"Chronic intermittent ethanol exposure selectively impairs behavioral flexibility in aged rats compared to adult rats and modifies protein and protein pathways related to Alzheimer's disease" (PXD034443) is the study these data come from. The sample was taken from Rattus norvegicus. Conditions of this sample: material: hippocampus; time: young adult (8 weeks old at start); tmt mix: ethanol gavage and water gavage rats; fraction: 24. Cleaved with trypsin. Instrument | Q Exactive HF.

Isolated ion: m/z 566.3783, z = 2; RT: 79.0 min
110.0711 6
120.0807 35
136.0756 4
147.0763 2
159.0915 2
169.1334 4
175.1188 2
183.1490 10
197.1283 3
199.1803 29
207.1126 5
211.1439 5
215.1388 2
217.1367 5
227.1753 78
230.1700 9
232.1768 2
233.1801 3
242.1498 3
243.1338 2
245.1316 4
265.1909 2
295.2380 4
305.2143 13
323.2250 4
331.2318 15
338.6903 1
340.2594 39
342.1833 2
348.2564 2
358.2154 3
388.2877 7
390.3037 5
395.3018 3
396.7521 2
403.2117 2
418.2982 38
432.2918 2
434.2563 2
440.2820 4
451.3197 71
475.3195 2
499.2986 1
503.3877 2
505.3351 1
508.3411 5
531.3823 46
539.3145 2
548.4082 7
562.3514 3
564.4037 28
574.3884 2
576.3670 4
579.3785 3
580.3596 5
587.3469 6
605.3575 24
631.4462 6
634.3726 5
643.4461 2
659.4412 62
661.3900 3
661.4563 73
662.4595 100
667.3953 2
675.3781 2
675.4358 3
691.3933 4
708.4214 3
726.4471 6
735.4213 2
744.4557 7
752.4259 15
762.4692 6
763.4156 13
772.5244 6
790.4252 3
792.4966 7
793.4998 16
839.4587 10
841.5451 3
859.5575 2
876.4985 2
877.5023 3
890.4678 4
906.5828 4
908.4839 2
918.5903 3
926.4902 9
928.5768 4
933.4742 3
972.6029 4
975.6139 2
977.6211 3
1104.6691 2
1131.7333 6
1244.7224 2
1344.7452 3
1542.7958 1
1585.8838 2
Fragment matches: 451.3197: y1 +K(tmtpro) | 564.4037: y2 +L | 661.4563: y3 +P | 792.4966: y4 +M | 396.7521: y4^2 | 227.1753: b2 +LL | 340.2594: b3 +L | 643.4461: y3-H2O | 199.1803: a2 | 342.1833: internal-LMP | 358.2154: internal-LLM | 305.2143: tag ion
Best candidate: LLLMPLK(tmtpro) (95%)
Mods: a TMTpro tag on K7
Monoisotopic mass: 1130.7422 Da
Bond coverage: 5 of 6
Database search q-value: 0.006